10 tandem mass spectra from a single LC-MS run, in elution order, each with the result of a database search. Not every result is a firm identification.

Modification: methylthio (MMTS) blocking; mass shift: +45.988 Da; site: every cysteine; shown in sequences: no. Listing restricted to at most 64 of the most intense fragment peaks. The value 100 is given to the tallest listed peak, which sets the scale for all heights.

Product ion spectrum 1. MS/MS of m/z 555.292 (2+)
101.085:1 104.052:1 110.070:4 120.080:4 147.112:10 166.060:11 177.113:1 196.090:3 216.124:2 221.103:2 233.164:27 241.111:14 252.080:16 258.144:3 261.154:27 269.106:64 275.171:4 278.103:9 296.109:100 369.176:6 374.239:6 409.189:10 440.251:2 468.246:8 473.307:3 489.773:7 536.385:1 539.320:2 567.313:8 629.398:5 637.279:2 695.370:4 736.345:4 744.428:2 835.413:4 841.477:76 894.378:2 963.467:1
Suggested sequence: MHPDGVVVQK (high)
Annotated peaks: y1 = 147.112; y2 = 275.171; y3 = 374.239; y4 = 473.307; y6 = 629.398; y7 = 744.428; y8 = 841.477; y9^2+ = 489.773; b2 = 269.106; b6 = 637.279; b7 = 736.345; b8 = 835.413; b9 = 963.467; y2-17 = 258.144; a2 = 241.111; int. PDGV = 369.176; int. PDGVV = 468.246; int. PDGVVV = 567.313; immonium M = 104.052; immonium H = 110.070

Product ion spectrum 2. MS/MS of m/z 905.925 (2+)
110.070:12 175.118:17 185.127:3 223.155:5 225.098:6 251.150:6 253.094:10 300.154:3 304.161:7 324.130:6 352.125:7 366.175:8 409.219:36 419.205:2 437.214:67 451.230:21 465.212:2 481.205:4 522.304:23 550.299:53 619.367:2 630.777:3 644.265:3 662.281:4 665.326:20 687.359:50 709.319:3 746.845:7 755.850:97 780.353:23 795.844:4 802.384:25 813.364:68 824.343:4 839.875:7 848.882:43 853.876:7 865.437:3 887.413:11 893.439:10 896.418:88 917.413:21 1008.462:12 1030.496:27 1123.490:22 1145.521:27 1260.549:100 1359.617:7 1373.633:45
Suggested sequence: IADHIDDLDDHVFER picked at isotope +1 (high)
Annotated peaks: y1 = 175.118; y2 = 304.161; y3 = 451.230; y5 = 687.359; y6 = 802.384; y7 = 917.413; y8 = 1030.496; y9 = 1145.521; y11 = 1373.633; y12^2+ = 755.850; y13^2+ = 813.364; y14^2+ = 848.882; b2 = 185.127; b3 = 300.154; b4 = 437.214; b5 = 550.299; b6 = 665.326; b7 = 780.353; b8 = 893.439; b9 = 1008.462; b10 = 1123.490; b11 = 1260.549; b11^2+ = 630.777; b12 = 1359.617; y12-18^2+ = 746.845; y14-18^2+ = 839.875; b4-18 = 419.205; a4 = 409.219; a5 = 522.304; a8 = 865.437; precursor-18^2+ = 896.418; int. HI-28 = 223.155; int. DH-28 = 225.098; int. HI = 251.150; int. DH = 253.094; int. ADH = 324.130; int. DHI = 366.175; int. DHID = 481.205; immonium H = 110.070

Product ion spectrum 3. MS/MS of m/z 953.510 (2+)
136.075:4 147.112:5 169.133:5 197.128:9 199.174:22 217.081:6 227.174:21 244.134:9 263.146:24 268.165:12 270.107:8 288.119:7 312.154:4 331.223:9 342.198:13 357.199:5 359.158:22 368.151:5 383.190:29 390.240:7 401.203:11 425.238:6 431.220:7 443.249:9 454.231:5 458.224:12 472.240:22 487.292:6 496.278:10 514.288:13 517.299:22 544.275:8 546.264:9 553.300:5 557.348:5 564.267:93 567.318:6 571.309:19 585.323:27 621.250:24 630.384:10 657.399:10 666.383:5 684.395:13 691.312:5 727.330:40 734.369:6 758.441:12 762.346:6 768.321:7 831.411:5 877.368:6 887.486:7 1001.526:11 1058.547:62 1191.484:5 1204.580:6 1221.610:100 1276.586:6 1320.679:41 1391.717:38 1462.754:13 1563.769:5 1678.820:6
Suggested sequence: LIDTAAVYGNEGAIGEAIK picked at isotope +1 (fairly high)
Annotated peaks: y1 = 147.112; y5 = 517.299; y6 = 630.384; y8 = 758.441; y9 = 887.486; y10 = 1001.526; y11 = 1058.547; y12 = 1221.610; y13 = 1320.679; y14 = 1391.717; y15 = 1462.754; y17 = 1678.820; b2 = 227.174; b3 = 342.198; b4 = 443.249; b5 = 514.288; b6 = 585.323; b7 = 684.395; b12 = 1204.580; y17-17^2+ = 831.411; b4-18 = 425.238; b5-18 = 496.278; b6-18 = 567.318; b7-18 = 666.383; int. DT = 217.081; int. DTA-18 = 270.107; int. DTA = 288.119; int. DTAA = 359.158; int. IDTA = 401.203; immonium Y = 136.075

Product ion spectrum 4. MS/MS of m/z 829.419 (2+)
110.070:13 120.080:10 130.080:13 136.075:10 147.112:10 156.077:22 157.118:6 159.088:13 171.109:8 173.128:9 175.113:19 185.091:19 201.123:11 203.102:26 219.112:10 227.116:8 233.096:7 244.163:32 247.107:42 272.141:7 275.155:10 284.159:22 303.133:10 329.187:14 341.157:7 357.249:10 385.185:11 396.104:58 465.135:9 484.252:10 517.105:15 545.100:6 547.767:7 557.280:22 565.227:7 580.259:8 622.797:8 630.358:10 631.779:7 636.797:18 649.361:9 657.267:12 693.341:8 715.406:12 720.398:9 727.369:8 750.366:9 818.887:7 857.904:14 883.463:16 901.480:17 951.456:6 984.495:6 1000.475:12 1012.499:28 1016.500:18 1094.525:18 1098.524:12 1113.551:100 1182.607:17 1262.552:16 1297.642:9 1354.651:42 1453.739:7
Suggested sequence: TTVGDGLEYAYELPK picked at isotope +2 (fairly high)
Annotated peaks: y1 = 147.112; y2 = 244.163; y3 = 357.249; y5 = 649.361; y6 = 720.398; y7 = 883.463; y8 = 1012.499; y10 = 1182.607; y11 = 1297.642; y12 = 1354.651; y13 = 1453.739; y13^2+ = 727.369; b2 = 203.102; b2-18 = 185.091; b3-18 = 284.159; immonium Y = 136.075

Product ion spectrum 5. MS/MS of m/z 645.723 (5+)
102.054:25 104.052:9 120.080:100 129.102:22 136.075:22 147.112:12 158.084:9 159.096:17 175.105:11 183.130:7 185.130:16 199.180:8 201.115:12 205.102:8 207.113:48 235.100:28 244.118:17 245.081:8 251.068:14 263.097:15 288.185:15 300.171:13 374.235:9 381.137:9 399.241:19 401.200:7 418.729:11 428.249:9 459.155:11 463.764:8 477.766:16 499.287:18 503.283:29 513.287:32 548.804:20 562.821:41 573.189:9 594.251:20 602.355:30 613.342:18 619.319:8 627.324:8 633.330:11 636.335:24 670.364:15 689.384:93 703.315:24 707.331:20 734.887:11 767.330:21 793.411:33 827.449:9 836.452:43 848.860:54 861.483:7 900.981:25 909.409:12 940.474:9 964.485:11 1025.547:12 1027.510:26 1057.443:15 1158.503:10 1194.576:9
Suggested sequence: KDSDKPIVAAVTNEGKFPMDDEFSVENLK picked at isotope +1 (high)
Annotated peaks: y1 = 147.112; y3 = 374.235; y4 = 503.283; y5 = 602.355; y6 = 689.384; y7 = 836.452; y7^2+ = 418.729; b9^2+ = 477.766; b10^2+ = 513.287; b11^2+ = 562.821; b12^2+ = 613.342; b13^2+ = 670.364; b14^2+ = 734.887; b16^2+ = 827.449; b17^2+ = 900.981; b22^2+ = 1194.576; y1-18 = 129.102; y12-18^2+ = 703.315; int. PMDD = 459.155; immonium E = 102.054; immonium M = 104.052; immonium F = 120.080

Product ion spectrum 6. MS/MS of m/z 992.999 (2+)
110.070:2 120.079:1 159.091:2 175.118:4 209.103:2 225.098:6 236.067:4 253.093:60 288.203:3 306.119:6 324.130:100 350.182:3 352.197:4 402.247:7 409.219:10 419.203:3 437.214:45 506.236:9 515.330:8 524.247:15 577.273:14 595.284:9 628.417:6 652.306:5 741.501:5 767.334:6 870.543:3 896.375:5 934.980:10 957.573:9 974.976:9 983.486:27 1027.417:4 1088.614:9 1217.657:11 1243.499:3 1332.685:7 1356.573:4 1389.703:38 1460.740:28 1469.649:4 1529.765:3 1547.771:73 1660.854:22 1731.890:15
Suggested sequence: DHAISAGDEMSELLLNLR picked at isotope +1 (high)
Annotated peaks: y1 = 175.118; y2 = 288.203; y3 = 402.247; y4 = 515.330; y5 = 628.417; y6 = 741.501; y7 = 870.543; y8 = 957.573; y9 = 1088.614; y10 = 1217.657; y11 = 1332.685; y12 = 1389.703; y13 = 1460.740; y14 = 1547.771; y15 = 1660.854; y16 = 1731.890; y17^2+ = 934.980; b2 = 253.093; b3 = 324.130; b4 = 437.214; b5 = 524.247; b6 = 595.284; b7 = 652.306; b8 = 767.334; b9 = 896.375; b10 = 1027.417; b12 = 1243.499; b13 = 1356.573; b14 = 1469.649; y14-18 = 1529.765; b3-18 = 306.119; b4-18 = 419.203; b5-18 = 506.236; b6-18 = 577.273; a2 = 225.098; a4 = 409.219; precursor-18^2+ = 983.486; int. HA = 209.103; immonium H = 110.070

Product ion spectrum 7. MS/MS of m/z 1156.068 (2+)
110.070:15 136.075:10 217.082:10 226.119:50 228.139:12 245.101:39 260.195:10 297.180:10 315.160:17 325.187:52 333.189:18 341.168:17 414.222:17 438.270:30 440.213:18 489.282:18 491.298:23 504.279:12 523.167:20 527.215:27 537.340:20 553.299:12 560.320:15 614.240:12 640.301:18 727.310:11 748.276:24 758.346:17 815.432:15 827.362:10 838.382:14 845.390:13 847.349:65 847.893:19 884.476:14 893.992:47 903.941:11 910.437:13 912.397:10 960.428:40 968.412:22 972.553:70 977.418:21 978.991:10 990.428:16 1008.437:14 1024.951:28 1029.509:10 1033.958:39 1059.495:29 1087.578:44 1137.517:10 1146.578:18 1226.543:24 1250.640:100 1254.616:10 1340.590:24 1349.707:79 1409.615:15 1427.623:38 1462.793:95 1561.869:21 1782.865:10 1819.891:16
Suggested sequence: DEYDPQVLVYDPTTLAGVWK picked at isotope +2 (high)
Annotated peaks: y2 = 333.189; y4 = 489.282; y5 = 560.320; y9 = 972.553; y10 = 1087.578; y11 = 1250.640; y12 = 1349.707; y13 = 1462.793; y14 = 1561.869; y16^2+ = 893.992; b4 = 523.167; b6 = 748.276; b7 = 847.349; b8 = 960.428; b9 = 1059.495; a2 = 217.082; int. PQ = 226.119; int. PQV = 325.187; int. PQVL = 438.270; int. DPQV = 440.213; int. PQVLV = 537.340; immonium Y = 136.075

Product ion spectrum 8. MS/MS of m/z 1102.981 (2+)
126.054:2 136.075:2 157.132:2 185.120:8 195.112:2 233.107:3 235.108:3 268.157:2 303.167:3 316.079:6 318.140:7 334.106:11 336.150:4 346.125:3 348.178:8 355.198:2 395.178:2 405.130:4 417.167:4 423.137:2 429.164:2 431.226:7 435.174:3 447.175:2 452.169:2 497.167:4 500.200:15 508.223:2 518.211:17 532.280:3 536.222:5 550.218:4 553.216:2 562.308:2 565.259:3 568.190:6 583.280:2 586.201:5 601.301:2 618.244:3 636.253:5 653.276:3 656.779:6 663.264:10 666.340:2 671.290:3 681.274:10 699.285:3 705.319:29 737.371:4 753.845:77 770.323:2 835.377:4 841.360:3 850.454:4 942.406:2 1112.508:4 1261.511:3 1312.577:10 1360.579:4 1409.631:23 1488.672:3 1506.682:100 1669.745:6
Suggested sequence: ALCTTYPPPTCDIATGLCVK (fairly high)
Annotated peaks: y3 = 395.178; y7 = 737.371; y8 = 850.454; y12 = 1312.577; y13 = 1409.631; y13^2+ = 705.319; y14 = 1506.682; y14^2+ = 753.845; y15 = 1669.745; y15^2+ = 835.377; b4 = 435.174; b5 = 536.222; b6 = 699.285; y14-18 = 1488.672; b4-18 = 417.167; b5-18 = 518.211; b6-18 = 681.274; a2 = 157.132; a5 = 508.223; a6 = 671.290; int. PP = 195.112; immonium Y = 136.075

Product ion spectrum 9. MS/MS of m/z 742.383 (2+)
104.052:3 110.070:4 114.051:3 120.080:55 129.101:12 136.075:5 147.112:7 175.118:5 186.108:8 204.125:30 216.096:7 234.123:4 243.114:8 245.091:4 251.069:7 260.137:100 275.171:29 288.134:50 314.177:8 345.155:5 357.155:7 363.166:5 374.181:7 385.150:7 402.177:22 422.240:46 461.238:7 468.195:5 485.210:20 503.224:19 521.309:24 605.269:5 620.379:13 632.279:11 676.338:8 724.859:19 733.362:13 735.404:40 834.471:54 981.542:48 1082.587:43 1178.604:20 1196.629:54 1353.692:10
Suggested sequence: (+26.02)-NFNTFVDVVFAGK (medium)
Annotated peaks: y1 = 147.112; y3 = 275.171; y4 = 422.240; y5 = 521.309; y6 = 620.379; y7 = 735.404; y8 = 834.471; y9 = 981.542; y10 = 1082.587; y11 = 1196.629; b2 = 288.134; b3 = 402.177; b4 = 503.224; y1-18 = 129.101; b3-17 = 385.150; b4-18 = 485.210; b5-18 = 632.279; a2 = 260.137; a3 = 374.181; int. NT = 216.096; int. FNT-18 = 345.155; int. FNT = 363.166; int. FVDV = 461.238; immonium F = 120.080

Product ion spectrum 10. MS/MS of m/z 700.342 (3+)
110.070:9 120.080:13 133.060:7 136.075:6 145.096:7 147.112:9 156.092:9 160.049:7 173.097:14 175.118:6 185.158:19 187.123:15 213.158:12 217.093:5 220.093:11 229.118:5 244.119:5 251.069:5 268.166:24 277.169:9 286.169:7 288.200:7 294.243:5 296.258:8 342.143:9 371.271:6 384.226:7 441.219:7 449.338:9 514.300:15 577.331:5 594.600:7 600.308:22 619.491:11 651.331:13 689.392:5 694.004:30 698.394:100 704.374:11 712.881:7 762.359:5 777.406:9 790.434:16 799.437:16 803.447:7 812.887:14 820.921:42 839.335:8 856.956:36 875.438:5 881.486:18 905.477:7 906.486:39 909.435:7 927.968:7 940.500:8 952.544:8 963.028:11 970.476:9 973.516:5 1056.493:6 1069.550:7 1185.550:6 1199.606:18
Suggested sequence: QDDVSEELIEHVVGEIMR picked at isotope +1 (fairly high)
Annotated peaks: y1 = 175.118; y6 = 704.374; y7 = 803.447; y8 = 940.500; y9 = 1069.550; y12^2+ = 712.881; y13^2+ = 777.406; y14^2+ = 820.921; y16^2+ = 927.968; precursor-18^3+ = 694.004; immonium H = 110.070

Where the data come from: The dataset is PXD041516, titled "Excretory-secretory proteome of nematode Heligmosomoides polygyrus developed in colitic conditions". organism=Heligmosomoides polygyrus bakeri. L4 larvae collected 6 days post infection, cultured in vitro by sex; excretory-secretory proteins trypsin digested; LC-MS/MS on LTQ Orbitrap Elite (HCD); Mascot search against NCBInr Nematoda. Sample details: material: excretory-secretory products; time: L4 stage (6 days post infection). Protease for the digest: trypsin. Data acquired on LTQ Orbitrap Elite.